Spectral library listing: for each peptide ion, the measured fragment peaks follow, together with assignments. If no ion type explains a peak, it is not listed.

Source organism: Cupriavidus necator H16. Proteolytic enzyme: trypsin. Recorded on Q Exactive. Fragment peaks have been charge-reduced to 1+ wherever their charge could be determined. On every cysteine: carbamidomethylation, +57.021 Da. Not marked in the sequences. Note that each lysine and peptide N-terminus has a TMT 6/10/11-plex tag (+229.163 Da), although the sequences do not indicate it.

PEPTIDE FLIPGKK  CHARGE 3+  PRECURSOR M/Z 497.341
[
120.082 27 imm(F)
230.172 100 cleaved tag
376.277 80 y1
377.241 22 b1
490.325 35 b2
603.409 24 b3
887.611 87 y4
1000.696 17 y5
1113.778 9 y6
]
Reliability: highly likely

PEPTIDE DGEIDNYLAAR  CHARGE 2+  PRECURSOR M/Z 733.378
[
112.088 8 imm(R-NH3)
136.077 20 imm(Y)
158.093 8 y1-NH3
175.120 31 y1
230.172 100 cleaved tag
345.199 8 b1
531.266 7 b3
707.389 13 y6
759.372 7 b5
873.417 11 b6
1036.475 6 b7
1121.563 9 y10
]
Reliability: almost certain